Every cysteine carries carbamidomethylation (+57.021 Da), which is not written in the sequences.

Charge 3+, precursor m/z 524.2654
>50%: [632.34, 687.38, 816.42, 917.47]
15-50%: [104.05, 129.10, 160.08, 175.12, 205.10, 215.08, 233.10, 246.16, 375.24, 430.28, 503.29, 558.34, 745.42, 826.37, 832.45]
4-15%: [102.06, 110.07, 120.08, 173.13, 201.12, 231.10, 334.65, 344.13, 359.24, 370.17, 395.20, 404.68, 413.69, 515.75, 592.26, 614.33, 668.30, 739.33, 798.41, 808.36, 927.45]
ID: KEHDSAASLEQSLR
Chance of being right: 0.99
Modifications: none; Molecular formula: C64H107N21O25; Calculated mass: 1569.7747 Da; Intensity explained: 35%; Bonds covered: 8 of 13; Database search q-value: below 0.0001; Neutral mass: 1569.774 Da
Labelled peaks: 632.34 y5; 503.29 y4; 175.12 y1; 832.45 y7; 375.24 y3; 826.37 b8; 745.42 y6; 110.07 imm. H; 808.36 b8-H2O; 413.69 b8²⁺; 404.68 b8-H2O²⁺; 102.06 imm. E; 614.33 y5-H2O; 668.30 b6; 370.17 b7²⁺; 739.33 b7; 395.20 b3; 334.65 b6²⁺

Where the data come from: The enzyme used for digestion was trypsin. Tandem mass spectra were obtained by HCD.